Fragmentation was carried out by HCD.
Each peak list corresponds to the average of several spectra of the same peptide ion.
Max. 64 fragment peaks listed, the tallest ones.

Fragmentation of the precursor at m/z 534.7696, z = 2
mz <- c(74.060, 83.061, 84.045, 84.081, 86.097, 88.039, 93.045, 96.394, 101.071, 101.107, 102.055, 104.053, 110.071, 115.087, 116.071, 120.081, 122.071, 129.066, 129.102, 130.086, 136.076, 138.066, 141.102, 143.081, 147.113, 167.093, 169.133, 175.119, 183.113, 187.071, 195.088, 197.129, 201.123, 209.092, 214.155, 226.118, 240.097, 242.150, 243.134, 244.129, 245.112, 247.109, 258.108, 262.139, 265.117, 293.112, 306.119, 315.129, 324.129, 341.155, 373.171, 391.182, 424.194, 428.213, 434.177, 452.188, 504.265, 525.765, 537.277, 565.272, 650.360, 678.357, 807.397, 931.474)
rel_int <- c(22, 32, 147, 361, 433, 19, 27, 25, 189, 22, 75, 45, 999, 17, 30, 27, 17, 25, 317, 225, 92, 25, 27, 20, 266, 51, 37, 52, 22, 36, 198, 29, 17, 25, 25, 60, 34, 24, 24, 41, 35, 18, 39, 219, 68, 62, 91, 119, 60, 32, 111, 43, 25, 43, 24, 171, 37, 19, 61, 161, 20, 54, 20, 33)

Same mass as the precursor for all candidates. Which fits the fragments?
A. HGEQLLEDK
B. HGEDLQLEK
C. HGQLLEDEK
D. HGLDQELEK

A
Per candidate, the matched b and y ions number 11 for A, 4 for B, 5 for C and 3 for D.

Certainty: almost certain, 99%
Matched peaks: imm(E-H2O) (84.045), imm(K-NH3) (84.081), imm(L/I) (86.097), imm(D) (88.039), imm(Q) (101.071), imm(K) (101.107), imm(E) (102.055), imm(H) (110.071), y1-H2O (129.102), y1-NH3 (130.086), y1 (147.113), a2 (167.093), int GE (187.071), b2 (195.088), int QL-CO (214.155), int EQ-H2O (240.097), int QL (242.150), int LE (243.134), y2-H2O (244.129), y2-NH3 (245.112), int EQ (258.108), y2 (262.139), b3-H2O (306.119), int GEQ (315.129), b3 (324.129), y3-H2O (373.171), y3 (391.182), a4 (424.194), int GEQL (428.213), b4-H2O (434.177), b4 (452.188), y4 (504.265), p-H2O²⁺ (525.765), a5 (537.277), b5 (565.272), a6 (650.360), b6 (678.357), b7 (807.397), y8 (931.474)